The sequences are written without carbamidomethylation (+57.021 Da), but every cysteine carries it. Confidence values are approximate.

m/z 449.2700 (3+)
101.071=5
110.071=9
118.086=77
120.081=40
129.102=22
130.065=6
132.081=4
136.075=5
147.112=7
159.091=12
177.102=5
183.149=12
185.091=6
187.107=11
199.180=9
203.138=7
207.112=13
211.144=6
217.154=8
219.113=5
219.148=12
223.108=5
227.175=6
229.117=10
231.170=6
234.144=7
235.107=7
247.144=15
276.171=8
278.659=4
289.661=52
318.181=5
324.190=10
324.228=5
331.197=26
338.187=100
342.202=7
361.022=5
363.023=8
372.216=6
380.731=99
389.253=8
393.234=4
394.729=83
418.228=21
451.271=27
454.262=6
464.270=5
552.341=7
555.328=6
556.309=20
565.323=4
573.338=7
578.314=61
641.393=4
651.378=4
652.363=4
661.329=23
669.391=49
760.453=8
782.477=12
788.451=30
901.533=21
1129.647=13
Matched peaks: y1 at 118.086, y2 at 217.154, b3 at 393.234, b4 at 464.270, b5 at 578.314, b5²⁺ at 289.661, b6²⁺ at 338.187, b7 at 788.451, b7²⁺ at 394.729, b8 at 901.533, b8²⁺ at 451.271, b10 at 1129.647, b10²⁺ at 565.323, b2-NH3²⁺ at 120.081, a7 at 760.453, internal PL-CO at 183.149, internal LL-CO at 199.180, internal PL at 211.144, internal LL at 227.175, internal ID at 229.117, internal PLL at 324.228, internal LID at 342.202, internal PLLID at 552.341, immonium H at 110.071
Sequence: RVHANPLLIDVV
P(correct): 0.99
Chemical formula: C61H104N18O16
Calculated mass: 1344.7878 Da
Precursor mass error: +0.3 ppm
Bond coverage: 8 of 11
Protein match: Apolipoprotein B-100 (APOB, P04114)
Residues: 400-411
Neutral mass: 1344.788 Da
Peptide ends: one end was not made by the enzyme

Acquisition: The material is from Homo sapiens. Experimental condition: material: healthy skin; clinical group: healthy volunteer. Digestion protease: trypsin. Instrument: Q Exactive (fragmentation by HCD).